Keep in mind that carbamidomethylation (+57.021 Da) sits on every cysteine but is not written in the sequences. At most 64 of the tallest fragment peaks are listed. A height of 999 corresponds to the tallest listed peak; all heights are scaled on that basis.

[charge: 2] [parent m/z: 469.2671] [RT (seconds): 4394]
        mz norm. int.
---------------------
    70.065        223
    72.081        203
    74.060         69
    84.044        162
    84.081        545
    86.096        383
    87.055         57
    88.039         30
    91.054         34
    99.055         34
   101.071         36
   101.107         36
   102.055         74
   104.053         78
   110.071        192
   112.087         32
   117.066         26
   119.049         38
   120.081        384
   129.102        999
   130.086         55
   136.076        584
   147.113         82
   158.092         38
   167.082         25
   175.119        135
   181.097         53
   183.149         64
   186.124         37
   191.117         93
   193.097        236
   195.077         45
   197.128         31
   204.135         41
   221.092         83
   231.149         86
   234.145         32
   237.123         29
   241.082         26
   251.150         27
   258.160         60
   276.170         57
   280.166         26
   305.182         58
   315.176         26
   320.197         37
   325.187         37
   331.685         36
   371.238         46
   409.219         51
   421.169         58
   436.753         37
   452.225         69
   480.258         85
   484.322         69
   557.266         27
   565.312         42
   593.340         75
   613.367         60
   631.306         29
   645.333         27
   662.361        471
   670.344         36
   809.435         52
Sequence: KFPINYR
Certainty: 99%
Also possible: none
PTMs: none; Chemical formula: C45H68N12O10; Calculated mass: 936.5181 Da; Bonds covered: 5 of 6; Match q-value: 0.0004; Protein match: Fumarate reductase cytochrome b subunit (frdC, O06912); Location: 100-106; Organism: Helicobacter pylori
Fragment annotation:
136.08,Y immonium
84.08,K-NH3 immonium
662.36,y5
120.08,F immonium
86.10,L/I immonium
70.07,P immonium
175.12,y1
452.23,y3
258.16,b2-H2O
87.06,N immonium
276.17,b2
809.44,y6
565.31,y4
158.09,y1-NH3
325.19,internal-PIN
101.11,a1
331.69,y5++
112.09,R-NH3 immonium
645.33,y5-NH3

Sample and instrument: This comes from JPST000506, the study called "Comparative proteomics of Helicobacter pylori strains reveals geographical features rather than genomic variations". Sample conditions: organism: Helicobacter pylori. The digest was prepared with trypsin.